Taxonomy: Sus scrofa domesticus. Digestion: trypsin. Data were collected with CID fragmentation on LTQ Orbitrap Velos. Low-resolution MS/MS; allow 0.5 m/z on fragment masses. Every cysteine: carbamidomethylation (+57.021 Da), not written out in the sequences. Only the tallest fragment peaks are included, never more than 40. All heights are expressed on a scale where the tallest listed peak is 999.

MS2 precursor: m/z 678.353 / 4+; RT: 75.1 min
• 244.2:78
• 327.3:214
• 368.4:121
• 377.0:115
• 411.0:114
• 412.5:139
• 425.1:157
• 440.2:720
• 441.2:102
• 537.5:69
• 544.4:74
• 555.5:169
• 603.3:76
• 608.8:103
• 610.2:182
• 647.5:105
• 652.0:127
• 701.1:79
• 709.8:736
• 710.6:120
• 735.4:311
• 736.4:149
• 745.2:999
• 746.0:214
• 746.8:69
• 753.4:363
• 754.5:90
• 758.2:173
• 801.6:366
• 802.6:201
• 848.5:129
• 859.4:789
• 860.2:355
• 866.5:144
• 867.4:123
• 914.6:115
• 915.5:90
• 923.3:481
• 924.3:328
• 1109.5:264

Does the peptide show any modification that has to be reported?
Yes. To report: acetylation on the N-terminus and oxidation on M1.

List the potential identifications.
[+42.0106]-M[+15.9949]HIPESLQDLADSEAVQFLKRPK (prob. 0.98)

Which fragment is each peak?
y2 244.2 | y11 2+ 652.0 | y12 2+ 709.8 | y13 2+ 745.2 | y14 2+ 801.6 | y15 2+ 859.4 | y16 2+ 923.3 | y20 3+ 758.2 | b2 327.3 | b3 440.2 | b4 537.5 | b6 753.4 | b7 866.5 | b9 1109.5 | b9 2+ 555.5 | b11 2+ 647.5 | y12-NH3 2+ 701.1 | b6-H2O 735.4 | b15 2+ or b7-H2O 848.5 | b3 isotope 441.2 | b6-H2O isotope 736.4 | b6 isotope 754.5

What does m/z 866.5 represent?
m/z 866.5 represents b7, namely the first 7 residues (MHIPESL), charge 1+.

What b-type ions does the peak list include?
b2, b3, b4, b6, b7, b9 and b11.